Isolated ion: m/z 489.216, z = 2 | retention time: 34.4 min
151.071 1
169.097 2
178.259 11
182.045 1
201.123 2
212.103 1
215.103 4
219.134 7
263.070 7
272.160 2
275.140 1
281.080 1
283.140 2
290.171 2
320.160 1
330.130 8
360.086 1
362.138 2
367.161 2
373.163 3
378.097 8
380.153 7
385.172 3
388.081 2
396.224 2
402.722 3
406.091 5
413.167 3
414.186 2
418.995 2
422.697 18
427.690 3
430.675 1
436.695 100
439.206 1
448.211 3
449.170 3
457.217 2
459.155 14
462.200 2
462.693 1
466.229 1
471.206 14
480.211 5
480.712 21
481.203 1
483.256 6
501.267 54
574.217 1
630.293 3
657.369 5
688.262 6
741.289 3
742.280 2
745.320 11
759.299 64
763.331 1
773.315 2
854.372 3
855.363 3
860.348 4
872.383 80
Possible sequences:
1) VDDM(ox)PNALS: almost certain
Modifications: oxidation on M4
Elemental formula: C39H64N10O17S
Theoretical neutral mass: 976.4172 Da
Explained intensity: 57%
Cleavages seen: 7 of 8
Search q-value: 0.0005
Protein match: Hemoglobin subunit alpha (HBA1, P69905)
Location: 74-82
Observed mass: 976.417 Da
Residues whose order the peaks leave open: V1-D2
Peak labels: 201.12 -> y2-H2O, 212.10 -> int. PN, 215.10 -> b2, 219.13 -> y2, 263.07 -> int. DM(ox), 272.16 -> y3-H2O, 283.14 -> int. PNA, 290.17 -> y3, 330.13 -> b3, 378.10 -> int. DDM(ox), 396.22 -> int. PNAL, 413.17 -> b4-CH4SO, 457.22 -> prec-CH4SO 2+, 459.16 -> b4-H2O, 480.21 -> prec-H2O 2+, 483.26 -> y5-H2O, 501.27 -> y5, 574.22 -> b5, 630.29 -> y6-H2O, 688.26 -> b6, 741.29 -> b7-H2O, 745.32 -> y7-H2O, 759.30 -> b7, 763.33 -> y7, 854.37 -> b8-H2O, 855.36 -> b8-NH3, 860.35 -> y8-H2O, 872.38 -> b8

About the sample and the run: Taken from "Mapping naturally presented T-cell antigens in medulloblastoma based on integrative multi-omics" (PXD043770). The sample originates from Homo sapiens. These are peptides measured without any protease digest. Which instrument and fragmentation? Orbitrap Fusion Lumos and CID.